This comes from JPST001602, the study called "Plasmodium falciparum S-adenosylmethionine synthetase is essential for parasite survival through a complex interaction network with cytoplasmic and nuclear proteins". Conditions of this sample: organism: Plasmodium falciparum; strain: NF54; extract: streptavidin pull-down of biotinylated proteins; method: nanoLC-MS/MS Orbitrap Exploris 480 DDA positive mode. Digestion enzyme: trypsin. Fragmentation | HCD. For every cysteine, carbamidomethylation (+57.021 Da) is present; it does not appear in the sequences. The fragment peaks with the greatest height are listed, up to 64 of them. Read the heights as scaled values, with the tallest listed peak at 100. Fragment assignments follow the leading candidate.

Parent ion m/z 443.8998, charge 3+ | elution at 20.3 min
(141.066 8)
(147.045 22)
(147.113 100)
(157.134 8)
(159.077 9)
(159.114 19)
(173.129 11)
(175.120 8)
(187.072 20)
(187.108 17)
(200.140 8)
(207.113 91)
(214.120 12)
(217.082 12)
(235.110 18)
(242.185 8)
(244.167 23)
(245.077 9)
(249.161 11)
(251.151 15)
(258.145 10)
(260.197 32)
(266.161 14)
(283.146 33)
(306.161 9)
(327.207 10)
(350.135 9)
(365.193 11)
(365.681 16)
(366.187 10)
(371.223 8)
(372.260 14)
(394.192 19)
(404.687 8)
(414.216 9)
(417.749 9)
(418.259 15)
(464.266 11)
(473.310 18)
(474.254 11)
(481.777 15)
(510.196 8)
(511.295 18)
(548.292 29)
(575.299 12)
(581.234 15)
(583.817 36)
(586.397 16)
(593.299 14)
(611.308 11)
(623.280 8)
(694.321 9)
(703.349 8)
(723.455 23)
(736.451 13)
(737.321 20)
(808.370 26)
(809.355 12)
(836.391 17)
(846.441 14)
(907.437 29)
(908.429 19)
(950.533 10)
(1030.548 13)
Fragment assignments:
147.113	y1
207.113	a2
583.817	y10 2+
260.197	y2
548.292	y9 2+
723.455	y6
235.110	b2
473.310	y4
586.397	y5
481.777	y8-H2O 2+
575.299	y10-NH3 2+
464.266	int HINV
365.193	int HIN
350.135	b3
417.749	y7-NH3 2+
510.196	int DEQH
Putative peptide: YADEQHINVIK 99%
Mods: none | Precursor error: +3.8 ppm | Share of listed intensity explained: 40% | Backbone bonds with an ion: 8 of 10 | Measured neutral mass: 1328.678 Da | Order not fixed by the main ion series: E4-Q5, N8-V9